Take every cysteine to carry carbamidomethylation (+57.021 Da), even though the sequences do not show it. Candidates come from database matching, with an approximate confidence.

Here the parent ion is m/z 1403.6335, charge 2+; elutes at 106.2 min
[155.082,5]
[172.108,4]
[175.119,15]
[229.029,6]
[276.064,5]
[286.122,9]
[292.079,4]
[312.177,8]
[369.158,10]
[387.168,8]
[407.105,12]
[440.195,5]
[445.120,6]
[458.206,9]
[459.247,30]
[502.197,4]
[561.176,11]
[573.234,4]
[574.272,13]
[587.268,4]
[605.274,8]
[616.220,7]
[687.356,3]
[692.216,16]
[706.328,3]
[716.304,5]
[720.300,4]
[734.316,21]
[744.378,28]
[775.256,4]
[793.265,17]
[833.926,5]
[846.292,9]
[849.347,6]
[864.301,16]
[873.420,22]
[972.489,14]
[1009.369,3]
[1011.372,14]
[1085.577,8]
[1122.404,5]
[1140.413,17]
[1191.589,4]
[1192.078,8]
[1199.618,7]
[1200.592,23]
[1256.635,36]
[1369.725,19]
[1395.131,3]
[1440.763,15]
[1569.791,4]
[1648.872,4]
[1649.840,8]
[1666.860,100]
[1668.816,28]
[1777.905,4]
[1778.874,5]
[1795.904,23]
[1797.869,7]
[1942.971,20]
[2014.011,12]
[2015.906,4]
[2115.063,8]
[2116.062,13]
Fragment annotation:
155.082: int. PG
175.119: y1
276.064: int. CD
286.122: int. PGM
292.079: b2
312.177: y2
387.168: int. PGMT
407.105: b3
458.206: int. PGMTA
459.247: y3
561.176: b5
574.272: y4
605.274: int. PGMTAF
687.356: y5
692.216: b6
744.378: y6
775.256: b7-H2O
793.265: b7
833.926: y15 2+
846.292: b8-H2O
864.301: b8
873.420: y7
972.489: y8
1011.372: b9
1085.577: y9
1122.404: b10-H2O
1140.413: b10
1191.589: y22-H2O 2+
1192.078: y22-NH3 2+
1199.618: y10
1200.592: y22 2+
1256.635: y11
1369.725: y12
1395.131: p-NH3 2+
1440.763: y13
1569.791: y14
1648.872: y15-H2O
1649.840: y15-NH3
1666.860: y15
1777.905: y16-H2O
1778.874: y16-NH3
1795.904: y16
1942.971: y17
2014.011: y18
2115.063: y19
2116.062: y19 isotope
ID: MCDPGMTAFEPEALGNLVEGLDFHR (firm, 99%)
Theoretical neutral mass: 2805.2561 Da
Error: -1.3 ppm
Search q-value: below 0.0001
Protein match: Calcium/calmodulin-dependent protein kinase type II subunit alpha (CAMK2A, Q9UQM7)
Location: 372-396
Species: Homo sapiens
Stretches of unproven order: M1-C2, P4-G5

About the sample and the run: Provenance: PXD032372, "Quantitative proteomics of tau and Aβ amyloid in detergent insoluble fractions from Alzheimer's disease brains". The sample originates from Homo sapiens. Conditions of this sample: material: frontal cortex; clinical group: Alzheimer's disease. The digesting enzyme was trypsin. The instrument was Orbitrap Eclipse, and the fragmentation method was HCD.